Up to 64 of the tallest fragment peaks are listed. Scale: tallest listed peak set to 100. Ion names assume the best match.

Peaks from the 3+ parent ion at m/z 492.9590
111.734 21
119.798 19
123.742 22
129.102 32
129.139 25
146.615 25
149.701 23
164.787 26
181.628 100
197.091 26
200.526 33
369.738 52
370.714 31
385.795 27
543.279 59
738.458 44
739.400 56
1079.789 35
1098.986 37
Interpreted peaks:
369.738  b6++
543.279  y5
738.458  b6
739.400  y7
Peptide call: RKPVEKPVAAPER
P(correct): 60%

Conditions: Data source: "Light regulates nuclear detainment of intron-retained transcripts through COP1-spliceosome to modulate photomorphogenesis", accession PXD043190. The sample originates from Arabidopsis thaliana. Sample details: genotype: DCS1 overexpression (YFP tag); treatment: immunoprecipitation bait DCS1 (YFP tag). The digestion used trypsin. Recorded with HCD fragmentation (instrument: Orbitrap Fusion).